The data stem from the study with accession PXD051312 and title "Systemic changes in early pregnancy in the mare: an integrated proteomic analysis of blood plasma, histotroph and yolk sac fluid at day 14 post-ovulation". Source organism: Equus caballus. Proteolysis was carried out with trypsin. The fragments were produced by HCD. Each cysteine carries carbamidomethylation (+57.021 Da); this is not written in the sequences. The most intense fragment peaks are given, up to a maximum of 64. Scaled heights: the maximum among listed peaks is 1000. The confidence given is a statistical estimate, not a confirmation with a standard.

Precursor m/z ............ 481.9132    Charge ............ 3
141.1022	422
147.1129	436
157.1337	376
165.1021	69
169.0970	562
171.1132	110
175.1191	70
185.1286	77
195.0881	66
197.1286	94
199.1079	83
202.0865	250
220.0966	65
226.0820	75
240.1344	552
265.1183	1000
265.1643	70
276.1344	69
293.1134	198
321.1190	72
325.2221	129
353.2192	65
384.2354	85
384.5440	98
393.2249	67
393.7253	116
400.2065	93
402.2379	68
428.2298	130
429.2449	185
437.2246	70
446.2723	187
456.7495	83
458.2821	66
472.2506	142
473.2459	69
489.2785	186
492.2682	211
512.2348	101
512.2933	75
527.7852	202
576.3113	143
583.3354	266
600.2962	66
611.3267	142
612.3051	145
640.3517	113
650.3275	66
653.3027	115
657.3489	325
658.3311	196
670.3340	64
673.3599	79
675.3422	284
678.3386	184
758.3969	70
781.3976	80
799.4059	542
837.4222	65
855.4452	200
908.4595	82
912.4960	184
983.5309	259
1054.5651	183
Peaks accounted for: 147.1129 [y1], 446.2723 [y4], 583.3354 [y5], 799.4059 [y7], 400.2065 [y7^2], 912.4960 [y8], 456.7495 [y8^2], 983.5309 [y9], 492.2682 [y9^2], 1054.5651 [y10], 527.7852 [y10^2], 576.3113 [y11^2], 384.5440 [y11^3], 293.1134 [b2], 429.2449 [y4-NH3], 781.3976 [y7-H2O], 265.1183 [a2], 240.1344 [internal PAA], 353.2192 [internal PAAI], 437.2246 [internal HGNK]
Call: YEPAAISEHGNKK 99%
Formula: C63H98N18O21; Calculated mass: 1442.7154 Da; Precursor mass error: +1.6 ppm; Intensity explained: 46%; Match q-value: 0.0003; Protein: Sodium/potassium-transporting ATPase subunit alpha-1 (ATP1A1, P18907); Position in protein: 10-22; Observed mass: 1442.718 Da